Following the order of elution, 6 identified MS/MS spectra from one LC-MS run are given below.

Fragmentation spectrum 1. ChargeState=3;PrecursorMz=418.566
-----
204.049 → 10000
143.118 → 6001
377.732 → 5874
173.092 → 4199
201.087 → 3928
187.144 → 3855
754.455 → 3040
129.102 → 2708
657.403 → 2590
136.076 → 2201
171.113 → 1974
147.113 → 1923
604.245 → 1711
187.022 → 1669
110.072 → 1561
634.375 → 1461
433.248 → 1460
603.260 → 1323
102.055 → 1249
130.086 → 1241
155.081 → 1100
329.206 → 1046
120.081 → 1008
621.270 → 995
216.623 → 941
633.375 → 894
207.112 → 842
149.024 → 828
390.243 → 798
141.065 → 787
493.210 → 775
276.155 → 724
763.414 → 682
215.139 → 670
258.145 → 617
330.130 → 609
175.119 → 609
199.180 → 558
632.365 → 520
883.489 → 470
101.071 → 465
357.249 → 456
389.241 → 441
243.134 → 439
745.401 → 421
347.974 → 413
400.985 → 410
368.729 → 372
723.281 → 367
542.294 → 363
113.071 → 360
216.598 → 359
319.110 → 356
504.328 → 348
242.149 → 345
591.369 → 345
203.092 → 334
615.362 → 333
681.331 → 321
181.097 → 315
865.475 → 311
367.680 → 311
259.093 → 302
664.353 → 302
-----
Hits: {"AVAEEPPGLRSK": "99%"}
Share of listed intensity explained: 38% | Bond coverage: 6 of 11 | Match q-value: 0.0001 | Species: Mus musculus | Residues the ladder does not order: A1-V2, P7-L9, R10-S11
Fragment assignments:
y1: 147.113
y3: 390.243
y6: 657.403
y6^2: 329.206
y7: 754.455
y7^2: 377.732
y10^2: 542.294
b2: 171.113
b3: 242.149
y1-H2O: 129.102
y1-NH3: 130.086
y7-H2O^2: 368.729
y8-H2O^2: 433.248
a2: 143.118
internal AEE: 330.130
immonium E: 102.055

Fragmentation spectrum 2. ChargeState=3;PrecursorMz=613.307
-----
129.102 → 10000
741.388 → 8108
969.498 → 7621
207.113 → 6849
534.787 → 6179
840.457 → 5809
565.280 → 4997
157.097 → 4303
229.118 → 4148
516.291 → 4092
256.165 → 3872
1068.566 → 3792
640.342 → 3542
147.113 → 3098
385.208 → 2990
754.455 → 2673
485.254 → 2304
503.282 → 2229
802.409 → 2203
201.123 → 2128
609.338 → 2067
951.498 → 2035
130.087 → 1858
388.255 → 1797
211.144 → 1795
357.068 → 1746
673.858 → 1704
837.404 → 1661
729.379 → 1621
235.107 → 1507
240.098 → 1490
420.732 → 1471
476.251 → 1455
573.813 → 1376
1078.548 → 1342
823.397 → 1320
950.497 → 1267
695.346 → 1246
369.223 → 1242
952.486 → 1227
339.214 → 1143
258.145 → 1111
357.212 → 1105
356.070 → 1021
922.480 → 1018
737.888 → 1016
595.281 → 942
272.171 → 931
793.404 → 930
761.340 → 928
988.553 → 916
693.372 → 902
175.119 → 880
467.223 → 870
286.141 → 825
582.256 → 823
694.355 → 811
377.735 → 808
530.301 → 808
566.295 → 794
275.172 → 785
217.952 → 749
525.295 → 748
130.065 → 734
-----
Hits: {"SFEQEASASFPEKKPR": "99%"}
Share of listed intensity explained: 20% | Bond coverage: 10 of 15 | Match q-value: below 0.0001 | Species: Mus musculus | Residues the ladder does not order: S1-F2, S9-F10, P11-K14
Fragment assignments:
y1: 175.119
y2: 272.171
y6: 754.455
y6^2: 377.735
y8: 988.553
y9^2: 530.301
y10^2: 573.813
y11^2: 609.338
y12^2: 673.858
y13^2: 737.888
y14^2: 802.409
b2: 235.107
y6-NH3^2: 369.223
y13-NH3^2: 729.379
y14-H2O^2: 793.404
b15-H2O^2: 823.397
a2: 207.113
Probably mixed in: GVVEVTHDLQK, charge 2, m/z 612.83; its peaks: y1 147.113, b2 157.097, b3 256.165, y2 275.172, b4 385.208, y3 388.255, y4 503.282, y5 640.342, y6 741.388, b8 837.404, y7 840.457, b9 950.497, y8 969.498, y9 1068.566, b10 1078.548

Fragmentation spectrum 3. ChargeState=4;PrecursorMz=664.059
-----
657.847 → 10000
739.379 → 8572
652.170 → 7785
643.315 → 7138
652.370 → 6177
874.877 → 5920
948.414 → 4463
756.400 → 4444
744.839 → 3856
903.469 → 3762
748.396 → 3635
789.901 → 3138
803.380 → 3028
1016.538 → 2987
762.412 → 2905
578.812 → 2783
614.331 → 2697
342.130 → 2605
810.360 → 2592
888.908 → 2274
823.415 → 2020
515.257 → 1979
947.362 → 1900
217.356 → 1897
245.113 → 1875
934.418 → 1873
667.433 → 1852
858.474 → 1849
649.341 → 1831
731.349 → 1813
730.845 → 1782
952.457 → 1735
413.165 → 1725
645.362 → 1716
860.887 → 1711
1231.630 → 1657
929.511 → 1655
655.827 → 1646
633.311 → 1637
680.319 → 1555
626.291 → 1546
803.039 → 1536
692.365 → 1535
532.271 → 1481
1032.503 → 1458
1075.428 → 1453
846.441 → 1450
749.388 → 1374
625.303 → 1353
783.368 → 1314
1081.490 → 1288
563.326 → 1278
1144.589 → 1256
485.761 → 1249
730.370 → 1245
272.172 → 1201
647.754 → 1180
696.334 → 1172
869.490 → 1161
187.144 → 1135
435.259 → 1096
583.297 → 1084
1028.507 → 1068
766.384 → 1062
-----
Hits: {"(ac)-MNSSHSFNQTYSASVHSLGSTRGR": "90%"}
Share of listed intensity explained: 22% | Bond coverage: 8 of 23 | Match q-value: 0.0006 | Species: Mus musculus | Residues the ladder does not order: M1-S4, H5-N8, S14-V15, H16-R24
Fragment assignments:
y9^2: 485.761
y11^2: 578.812
y12^2: 614.331
y13^2: 657.847
y14^2: 739.379
y15^2: 789.901
y20^3: 731.349
b8: 947.362
b9: 1075.428
y14-H2O^2: 730.370

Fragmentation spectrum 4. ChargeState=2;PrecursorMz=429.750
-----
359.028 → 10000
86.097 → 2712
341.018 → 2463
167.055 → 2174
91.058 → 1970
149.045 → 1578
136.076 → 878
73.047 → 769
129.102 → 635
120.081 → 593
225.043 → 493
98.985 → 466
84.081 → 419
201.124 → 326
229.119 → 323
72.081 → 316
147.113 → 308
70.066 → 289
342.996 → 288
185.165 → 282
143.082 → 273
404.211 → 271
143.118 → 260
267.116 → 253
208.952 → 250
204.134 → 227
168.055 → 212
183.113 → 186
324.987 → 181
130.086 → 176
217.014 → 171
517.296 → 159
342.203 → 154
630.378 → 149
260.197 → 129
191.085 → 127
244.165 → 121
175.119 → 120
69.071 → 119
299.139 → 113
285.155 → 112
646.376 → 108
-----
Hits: {"IDLLAEGK": "99%"}
Share of listed intensity explained: 19% | Bond coverage: 5 of 7 | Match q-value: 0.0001 | Species: Mus musculus | Residues the ladder does not order: I1-D2, A5-E6
Fragment assignments:
y1: 147.113
y2: 204.134
y4: 404.211
y5: 517.296
y6: 630.378
b2: 229.119
b3: 342.203
y1-H2O: 129.102
y1-NH3: 130.086
a2: 201.124
immonium K-NH3: 84.081
immonium L/I: 86.097

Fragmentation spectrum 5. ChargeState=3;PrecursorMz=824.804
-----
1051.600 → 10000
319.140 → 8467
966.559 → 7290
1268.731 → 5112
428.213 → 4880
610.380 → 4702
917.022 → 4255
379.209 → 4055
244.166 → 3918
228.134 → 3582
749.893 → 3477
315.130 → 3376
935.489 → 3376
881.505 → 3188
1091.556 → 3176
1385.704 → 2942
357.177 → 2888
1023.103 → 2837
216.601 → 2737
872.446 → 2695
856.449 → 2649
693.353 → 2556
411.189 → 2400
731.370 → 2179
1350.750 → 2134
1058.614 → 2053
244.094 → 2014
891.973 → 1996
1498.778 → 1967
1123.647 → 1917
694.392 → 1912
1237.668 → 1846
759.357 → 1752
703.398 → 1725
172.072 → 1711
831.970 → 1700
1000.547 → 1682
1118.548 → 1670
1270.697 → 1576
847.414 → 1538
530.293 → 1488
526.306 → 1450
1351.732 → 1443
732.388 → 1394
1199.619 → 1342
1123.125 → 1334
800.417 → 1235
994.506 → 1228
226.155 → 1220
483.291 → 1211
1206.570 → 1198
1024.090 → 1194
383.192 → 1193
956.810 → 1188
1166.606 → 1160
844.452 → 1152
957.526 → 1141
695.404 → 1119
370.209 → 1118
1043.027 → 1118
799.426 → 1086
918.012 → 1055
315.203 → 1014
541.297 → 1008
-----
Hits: {"INEAIVAVQAIIADPKTDHRLGK": "99%"}
Share of listed intensity explained: 41% | Bond coverage: 12 of 22 | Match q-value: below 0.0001 | Species: Mus musculus | Residues the ladder does not order: I1-N2, Q9-I11, A13-D14, P15-D18, R20-K23
Fragment assignments:
y5: 610.380
y9: 1051.600
y9^2: 526.306
y11: 1237.668
y12: 1350.750
y15^2: 831.970
y16^2: 881.505
y17^2: 917.022
y18^2: 966.559
y19^2: 1023.103
y20^2: 1058.614
y21^2: 1123.125
b2: 228.134
b3: 357.177
b4: 428.213
b5: 541.297
b19^2: 1000.547
b4-NH3: 411.189
internal NEA: 315.130
internal AVQA: 370.209
Probably mixed in: NGFIQSLKDDPSQSANVLGEAQKLNDSQAPK, charge 4, m/z 825.67; its peaks: b2 172.072, y2 244.166, y3 315.203, b3 319.140, y5 530.293, y8 872.446, b10 1118.548, y13 1385.704, y14 1498.778

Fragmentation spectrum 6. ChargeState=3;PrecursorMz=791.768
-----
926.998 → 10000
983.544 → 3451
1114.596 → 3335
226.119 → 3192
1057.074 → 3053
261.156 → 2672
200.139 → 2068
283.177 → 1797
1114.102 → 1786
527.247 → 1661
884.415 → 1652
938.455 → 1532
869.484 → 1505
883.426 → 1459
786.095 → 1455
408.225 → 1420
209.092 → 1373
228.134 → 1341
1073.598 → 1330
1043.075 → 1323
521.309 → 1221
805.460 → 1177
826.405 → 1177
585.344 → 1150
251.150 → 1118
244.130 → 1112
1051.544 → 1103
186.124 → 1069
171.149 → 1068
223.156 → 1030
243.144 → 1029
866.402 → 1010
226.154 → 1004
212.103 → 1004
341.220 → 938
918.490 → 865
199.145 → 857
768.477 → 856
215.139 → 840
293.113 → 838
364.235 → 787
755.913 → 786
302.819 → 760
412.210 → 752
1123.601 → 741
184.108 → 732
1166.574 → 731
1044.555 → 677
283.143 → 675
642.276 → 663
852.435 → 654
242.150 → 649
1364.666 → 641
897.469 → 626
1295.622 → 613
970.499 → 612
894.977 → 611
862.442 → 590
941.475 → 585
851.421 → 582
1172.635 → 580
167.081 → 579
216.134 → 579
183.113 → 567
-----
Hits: {"LSRIDIANTLREQVQDLFNK": "90%"}
Share of listed intensity explained: 44% | Bond coverage: 8 of 19 | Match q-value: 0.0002 | Residues the ladder does not order: L1-D5, I6-Q13
Fragment assignments:
y2: 261.156
y3: 408.225
y4: 521.309
y15^2: 894.977
b5: 585.344
b13^2: 755.913
b14^2: 805.460
b15^2: 869.484
b16^2: 926.998
b17^2: 983.544
b18^2: 1057.074
b19^2: 1114.102
y2-H2O: 243.144
y2-NH3: 244.130
b2-H2O: 183.113
b16-NH3^2: 918.490
precursor-NH3^3: 786.095
b19^2+i: 1114.596

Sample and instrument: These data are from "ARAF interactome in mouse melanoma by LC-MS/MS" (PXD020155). Species sampled: Mus musculus. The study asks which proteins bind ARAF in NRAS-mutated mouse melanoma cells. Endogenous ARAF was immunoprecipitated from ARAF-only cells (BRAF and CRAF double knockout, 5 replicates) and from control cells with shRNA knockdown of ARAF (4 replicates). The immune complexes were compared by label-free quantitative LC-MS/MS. Experimental condition: strain: NRAS-mutated mouse melanoma cells; material: cultured melanoma cells; medium: HAM F-12 with 10% fetal bovine serum; extract: anti-ARAF immunoprecipitation, on-bead tryptic digest. The peptides result from digestion with trypsin. The measurements used Q Exactive HF-X as the mass spectrometer and HCD for fragmentation.